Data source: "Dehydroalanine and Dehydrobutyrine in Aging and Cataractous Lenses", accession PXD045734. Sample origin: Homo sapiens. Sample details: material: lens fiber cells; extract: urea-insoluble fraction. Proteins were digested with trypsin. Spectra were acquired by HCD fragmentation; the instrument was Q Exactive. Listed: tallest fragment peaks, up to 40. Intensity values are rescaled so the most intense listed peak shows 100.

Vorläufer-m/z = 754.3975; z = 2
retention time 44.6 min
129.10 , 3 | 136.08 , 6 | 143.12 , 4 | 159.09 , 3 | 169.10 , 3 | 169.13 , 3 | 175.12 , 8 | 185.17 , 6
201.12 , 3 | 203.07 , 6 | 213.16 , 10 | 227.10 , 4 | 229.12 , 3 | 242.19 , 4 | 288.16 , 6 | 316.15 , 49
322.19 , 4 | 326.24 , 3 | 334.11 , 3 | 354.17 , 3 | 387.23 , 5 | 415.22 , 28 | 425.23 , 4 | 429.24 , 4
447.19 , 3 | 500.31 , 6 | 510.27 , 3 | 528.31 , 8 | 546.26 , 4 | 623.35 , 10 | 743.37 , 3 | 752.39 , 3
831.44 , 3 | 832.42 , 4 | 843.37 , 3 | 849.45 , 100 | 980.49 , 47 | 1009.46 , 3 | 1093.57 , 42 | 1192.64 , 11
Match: SDIVLMPELSTFR [confident]
Modified residues: none
Molecular formula: C67H110N16O21S
Theoretical neutral mass: 1506.7752 Da
Error: +3.5 ppm
Intensity explained: 87%
Bond coverage: 9 of 12
Protein: Lengsin (LGSN, Q5TDP6)
Location: 145-157
Organism: Homo sapiens
Fragment assignments:
849.45,y7
316.15,b3
980.49,y8
1093.57,y9
415.22,b4
1192.64,y10
623.35,y5
213.16,int(IV)
175.12,y1
528.31,b5
288.16,a3
185.17,int(IV-CO)
203.07,b2
500.31,a5
387.23,a4
832.42,y7-NH3
227.10,int(PE)
425.23,y7++
322.19,y2
831.44,y7-H2O
326.24,int(IVL)
201.12,int(LS)
752.39,y6
229.12,int(DI)